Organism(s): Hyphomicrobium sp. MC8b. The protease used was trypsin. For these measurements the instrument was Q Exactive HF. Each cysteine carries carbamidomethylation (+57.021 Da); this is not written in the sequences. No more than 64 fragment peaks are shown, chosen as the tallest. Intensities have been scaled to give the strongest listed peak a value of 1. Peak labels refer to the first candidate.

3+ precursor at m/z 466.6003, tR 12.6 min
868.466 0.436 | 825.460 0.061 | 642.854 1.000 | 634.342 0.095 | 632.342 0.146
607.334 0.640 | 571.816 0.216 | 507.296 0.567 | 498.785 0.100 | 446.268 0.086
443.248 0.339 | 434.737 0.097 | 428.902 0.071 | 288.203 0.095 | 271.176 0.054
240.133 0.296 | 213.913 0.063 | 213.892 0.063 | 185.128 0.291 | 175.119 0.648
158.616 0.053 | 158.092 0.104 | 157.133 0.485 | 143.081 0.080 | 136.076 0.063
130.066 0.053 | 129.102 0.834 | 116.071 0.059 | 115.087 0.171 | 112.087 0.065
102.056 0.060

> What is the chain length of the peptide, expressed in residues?
The peptide is 13 residues long.

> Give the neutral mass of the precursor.
From (m/z − 1.00728) × 3 we get 1396.779 Da.

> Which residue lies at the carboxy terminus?
R, arginine.

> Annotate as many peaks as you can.
- 175.119: y1
- 288.203: y2
- 446.268: y4
- 632.342: y6
- 443.248: y8++
- 507.296: y9++
- 571.816: y10++
- 607.334: y11++
- 642.854: y12++
- 428.902: y12+++
- 185.128: b2
- 158.092: y1-NH3
- 271.176: y2-NH3
- 868.466: y8-NH3
- 434.737: y8-NH3++
- 498.785: y9-NH3++
- 634.342: y12-NH3++
- 157.133: a2
- 115.087: internal AA-CO
- 143.081: internal AA
- 102.056: imm E
- 112.087: imm R-NH3

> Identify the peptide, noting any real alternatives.
IAAEKPRGEASLR, high, 99%